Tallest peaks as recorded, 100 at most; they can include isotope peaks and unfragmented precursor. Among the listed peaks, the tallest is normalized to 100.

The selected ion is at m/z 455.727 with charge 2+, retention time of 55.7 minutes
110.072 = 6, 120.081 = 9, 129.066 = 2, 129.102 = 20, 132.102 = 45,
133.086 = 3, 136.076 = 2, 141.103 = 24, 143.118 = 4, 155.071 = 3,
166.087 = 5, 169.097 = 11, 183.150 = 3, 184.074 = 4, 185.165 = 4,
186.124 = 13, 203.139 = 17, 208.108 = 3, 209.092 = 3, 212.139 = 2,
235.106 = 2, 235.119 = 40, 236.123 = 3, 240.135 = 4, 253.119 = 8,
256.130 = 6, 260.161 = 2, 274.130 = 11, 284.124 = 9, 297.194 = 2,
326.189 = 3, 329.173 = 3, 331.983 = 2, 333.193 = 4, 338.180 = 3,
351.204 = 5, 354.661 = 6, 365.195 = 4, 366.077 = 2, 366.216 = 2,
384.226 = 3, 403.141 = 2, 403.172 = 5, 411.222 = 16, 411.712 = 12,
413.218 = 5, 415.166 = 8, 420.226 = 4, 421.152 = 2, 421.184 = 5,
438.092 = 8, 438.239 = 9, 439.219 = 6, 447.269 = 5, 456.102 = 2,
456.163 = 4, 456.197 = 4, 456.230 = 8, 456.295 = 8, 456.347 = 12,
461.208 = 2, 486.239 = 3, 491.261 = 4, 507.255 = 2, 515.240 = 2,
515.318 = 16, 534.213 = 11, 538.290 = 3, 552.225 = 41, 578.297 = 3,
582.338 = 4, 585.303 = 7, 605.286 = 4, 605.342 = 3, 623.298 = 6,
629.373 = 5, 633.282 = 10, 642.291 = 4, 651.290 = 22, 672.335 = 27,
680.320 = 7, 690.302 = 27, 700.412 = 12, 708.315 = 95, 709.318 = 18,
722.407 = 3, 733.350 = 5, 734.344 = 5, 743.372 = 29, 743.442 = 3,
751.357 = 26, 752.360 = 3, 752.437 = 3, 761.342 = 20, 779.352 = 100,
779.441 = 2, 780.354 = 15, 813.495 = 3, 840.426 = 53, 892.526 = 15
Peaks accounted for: 132.102 -> y1 +L, 203.139 -> y2 +A, 260.161 -> y3 +G, 235.119 -> b2 +HP, 421.184 -> b4 +GE, 552.225 -> b5 +M, 651.290 -> b6 +V, 708.315 -> b7 +G, 354.661 -> b7^2+, 779.352 -> b8 +A, 274.130 -> b3-18, 403.172 -> b4-18, 534.213 -> b5-18, 633.282 -> b6-18, 690.302 -> b7-18, 761.342 -> b8-18, 623.298 -> a6, 680.320 -> a7, 751.357 -> a8, 129.066 -> int(GA), 284.124 -> int(PGE), 415.166 -> int(PGEM), 110.072 -> immonium H, 236.123 -> b2 isotope, 709.318 -> b7 isotope, 752.360 -> a8 isotope, 780.354 -> b8 isotope
Hits:
  HPGEMVGAL	99%
Modifications: none | Molecular formula: C39H63N11O12S | Intensity explained: 53% | Bond coverage: 6 of 8 | Organism: Homo sapiens | Measured neutral mass: 909.439 Da | Stretches of unproven order: H1-P2, G3-E4
Likely co-fragmented peptide: APASFGKSF/2 at m/z 456.24, with 166.087 -> y1, 169.097 -> b2, 240.135 -> b3, 253.119 -> y2, 438.239 -> y4, 585.303 -> y5, 672.335 -> y6, 743.372 -> y7, 840.426 -> y8

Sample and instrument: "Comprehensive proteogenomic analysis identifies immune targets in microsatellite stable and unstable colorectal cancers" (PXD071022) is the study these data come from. The sample was obtained from Homo sapiens. Conditions of this sample: material: primary tumor tissue (colon); clinical group: colorectal adenocarcinoma; extract: HLA class I peptides (W6/32 immunoprecipitation). The peptides were not produced by a protease digestion step. Instrument = Orbitrap Ascend.